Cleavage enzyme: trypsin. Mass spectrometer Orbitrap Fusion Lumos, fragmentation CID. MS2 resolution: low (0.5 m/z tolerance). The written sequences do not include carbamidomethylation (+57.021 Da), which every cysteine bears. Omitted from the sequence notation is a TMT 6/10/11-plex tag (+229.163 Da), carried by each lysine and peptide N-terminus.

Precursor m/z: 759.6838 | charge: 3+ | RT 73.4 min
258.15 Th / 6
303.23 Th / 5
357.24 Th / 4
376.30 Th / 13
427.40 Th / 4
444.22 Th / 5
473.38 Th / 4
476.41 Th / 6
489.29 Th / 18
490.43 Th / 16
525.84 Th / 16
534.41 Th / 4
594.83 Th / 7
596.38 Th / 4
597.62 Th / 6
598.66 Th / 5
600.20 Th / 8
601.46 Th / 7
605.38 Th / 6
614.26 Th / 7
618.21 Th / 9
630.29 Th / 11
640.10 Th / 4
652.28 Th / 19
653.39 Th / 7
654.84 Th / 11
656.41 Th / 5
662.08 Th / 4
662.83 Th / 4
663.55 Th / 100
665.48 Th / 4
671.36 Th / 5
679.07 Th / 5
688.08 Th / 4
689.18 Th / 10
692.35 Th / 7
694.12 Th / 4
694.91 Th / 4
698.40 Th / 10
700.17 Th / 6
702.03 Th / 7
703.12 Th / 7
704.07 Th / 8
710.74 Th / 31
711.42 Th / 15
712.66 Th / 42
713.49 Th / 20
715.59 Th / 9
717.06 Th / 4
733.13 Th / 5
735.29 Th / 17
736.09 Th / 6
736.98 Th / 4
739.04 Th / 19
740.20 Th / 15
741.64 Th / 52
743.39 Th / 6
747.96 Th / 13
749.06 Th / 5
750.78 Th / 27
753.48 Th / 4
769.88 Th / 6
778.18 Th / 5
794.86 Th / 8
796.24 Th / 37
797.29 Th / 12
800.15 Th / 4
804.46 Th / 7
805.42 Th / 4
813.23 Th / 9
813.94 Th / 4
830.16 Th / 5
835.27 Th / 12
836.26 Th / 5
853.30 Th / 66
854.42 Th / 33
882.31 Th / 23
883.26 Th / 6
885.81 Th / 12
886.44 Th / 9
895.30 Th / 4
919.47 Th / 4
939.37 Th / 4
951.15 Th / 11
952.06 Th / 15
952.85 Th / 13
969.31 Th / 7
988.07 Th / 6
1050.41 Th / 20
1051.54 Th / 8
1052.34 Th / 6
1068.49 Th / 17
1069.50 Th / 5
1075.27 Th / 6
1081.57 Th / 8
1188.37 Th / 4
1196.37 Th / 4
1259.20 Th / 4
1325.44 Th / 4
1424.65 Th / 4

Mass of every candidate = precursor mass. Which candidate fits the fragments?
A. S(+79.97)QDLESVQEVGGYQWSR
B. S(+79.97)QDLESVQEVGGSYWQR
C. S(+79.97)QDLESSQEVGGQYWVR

B, which is S(+79.97)QDLESVQEVGGSYWQR. b and y ions with a match: 18 for A, 21 for B and 7 for C.

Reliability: very likely
Peak identities:
- y_2, 303.23
- y_3, 489.29
- y_10^2, 605.38
- b_9-98^2, 614.26
- b_3, 640.10
- y_4, 652.28
- y_4+i, 653.39
- y_11^2, 654.84
- b_9^2, 663.55
- b_11-98^2, 692.35
- y_12^2, 698.40
- b_10^2, 712.66
- b_4-18, 735.29
- y_5, 739.04
- b_11^2, 741.64
- b_12^2, 769.88
- y_6, 796.24
- y_6+i, 797.29
- b_13^2, 813.23
- y_7-18, 835.27
- y_7-18+i, 836.26
- y_7, 853.30
- y_7+i, 854.42
- b_5, 882.31
- b_5+i, 883.26
- b_14-18^2, 885.81
- b_6, 969.31
- b_15^2, 988.07
- b_7-18, 1050.41
- b_7-18+i, 1051.54
- b_7, 1068.49
- b_7+i, 1069.50
- y_9, 1081.57
- b_8, 1196.37
- b_9, 1325.44
- b_10, 1424.65